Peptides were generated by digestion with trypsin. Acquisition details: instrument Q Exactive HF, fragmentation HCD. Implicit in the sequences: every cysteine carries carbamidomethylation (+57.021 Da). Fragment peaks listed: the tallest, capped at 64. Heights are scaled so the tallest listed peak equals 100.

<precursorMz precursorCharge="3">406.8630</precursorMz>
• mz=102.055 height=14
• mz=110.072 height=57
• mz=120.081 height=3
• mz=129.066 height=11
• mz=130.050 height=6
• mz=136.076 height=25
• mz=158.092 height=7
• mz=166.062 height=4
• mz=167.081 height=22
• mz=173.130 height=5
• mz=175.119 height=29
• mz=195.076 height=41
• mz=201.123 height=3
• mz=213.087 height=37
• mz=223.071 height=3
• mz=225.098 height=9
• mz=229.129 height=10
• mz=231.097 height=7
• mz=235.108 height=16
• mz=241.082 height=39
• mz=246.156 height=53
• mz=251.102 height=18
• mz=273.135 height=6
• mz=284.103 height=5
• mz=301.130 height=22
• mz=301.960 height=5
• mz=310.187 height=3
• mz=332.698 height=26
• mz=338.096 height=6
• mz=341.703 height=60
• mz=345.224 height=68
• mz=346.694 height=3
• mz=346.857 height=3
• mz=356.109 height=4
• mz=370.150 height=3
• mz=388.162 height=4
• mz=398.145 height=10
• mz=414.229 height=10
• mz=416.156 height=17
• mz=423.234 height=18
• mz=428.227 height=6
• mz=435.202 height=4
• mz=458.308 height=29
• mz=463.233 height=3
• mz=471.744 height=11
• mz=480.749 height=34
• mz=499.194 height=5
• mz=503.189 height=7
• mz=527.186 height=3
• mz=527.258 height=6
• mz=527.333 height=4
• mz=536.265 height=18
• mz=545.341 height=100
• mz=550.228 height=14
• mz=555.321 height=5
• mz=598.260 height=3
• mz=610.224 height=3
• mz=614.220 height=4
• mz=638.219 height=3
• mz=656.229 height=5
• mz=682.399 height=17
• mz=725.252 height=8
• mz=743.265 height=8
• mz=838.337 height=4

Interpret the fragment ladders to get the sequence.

A neutral mass of 1217.567 Da follows from the precursor at m/z 406.8630 with charge 3+.

y-ion series, C-terminus onward, starting at 19.018 (water plus a proton):
y1 175.119: +156.101 = R
y2 246.156: +71.037 = A
y3 345.224: +99.068 = V
y4 458.308: +113.084 = L/I
y5 545.341: +87.033 = S
y6 682.399: +137.058 = H
Subtract the last y ion from the whole peptide (MH+): 536.18 = a stretch of undetermined residues

Putting the steps together: (536.18 Da)HSLVAR. This is not a full sequence. Each L may be isoleucine.

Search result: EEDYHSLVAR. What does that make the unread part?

536.18 = EEDY (calculated 536.175)
Calculated mass 1217.568 Da; observed 1217.567 Da.

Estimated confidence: 99%
Annotation: 102.055 -> a1, 110.072 -> immonium H, 136.076 -> immonium Y, 158.092 -> y1-NH3, 173.130 -> internal-SL-CO, 175.119 -> y1, 201.123 -> internal-SL, 225.098 -> internal-HS, 229.129 -> y2-NH3, 231.097 -> a2, 241.082 -> b2-H2O, 246.156 -> y2, 273.135 -> internal-YH-CO, 301.130 -> internal-YH, 332.698 -> y6-H2O²⁺, 341.703 -> y6²⁺, 345.224 -> y3, 356.109 -> b3-H2O, 370.150 -> internal-YHS-H2O, 388.162 -> internal-YHS, 414.229 -> y7-H2O²⁺, 416.156 -> internal-DYH, 423.234 -> y7²⁺, 458.308 -> y4, 471.744 -> y8-H2O²⁺, 480.749 -> y8²⁺, 503.189 -> internal-DYHS, 527.333 -> y5-H2O, 536.265 -> y9-H2O²⁺, 545.341 -> y5, 656.229 -> b5-H2O, 682.399 -> y6, 743.265 -> b6-H2O